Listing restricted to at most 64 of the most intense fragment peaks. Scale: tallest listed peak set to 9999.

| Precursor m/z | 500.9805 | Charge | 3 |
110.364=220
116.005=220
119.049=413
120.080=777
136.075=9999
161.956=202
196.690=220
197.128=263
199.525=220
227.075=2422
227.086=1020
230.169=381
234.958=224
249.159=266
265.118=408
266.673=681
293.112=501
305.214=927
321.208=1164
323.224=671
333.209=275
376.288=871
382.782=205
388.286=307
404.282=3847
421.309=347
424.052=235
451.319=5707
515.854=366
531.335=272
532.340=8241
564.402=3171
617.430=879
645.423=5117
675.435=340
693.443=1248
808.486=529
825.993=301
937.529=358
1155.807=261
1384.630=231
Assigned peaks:
y1	451.319
y2	564.402
y3	693.443
b1	404.282
b2	532.340
b3	645.423
b4	808.486
b5	937.529
y3-H2O	675.435
a1	376.288
a3	617.430
internal-YE-CO	265.118
internal-YE	293.112
imm(Y)	136.075
whole tag	305.214
Sequences that fit: {"[+304.2071]-VQLYELK[+304.2071]": "almost certain, 98%"}
Mods: a TMTpro tag on the N-terminus and a TMTpro tag on K7
Chemical formula: C58[13C]14H119N11[15N]4O18
Monoisotopic mass: 1499.9209 Da
Error: -0.8 ppm
Share of listed intensity explained: 78%
Organism: Rattus norvegicus
Measured neutral mass: 1499.920 Da

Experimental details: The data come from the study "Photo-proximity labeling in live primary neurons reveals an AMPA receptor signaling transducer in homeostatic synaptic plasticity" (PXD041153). Derived from Rattus norvegicus. Photo-proximity labeling with antibody-conjugated flavin photocatalysts was used in live primary rat neurons to biotinylate and recover proteins near the GluA1 subunit of AMPA receptors. Enriched proteins were quantified by TMT multiplexed proteomics to find interactors, leading to a calcium sensor involved in homeostatic plasticity. Sample conditions: material: primary neurons. Protease for the digest: trypsin. The instrument used was Orbitrap Exploris 480. Fragments with a clear isotope pattern were recalculated as singly charged ions.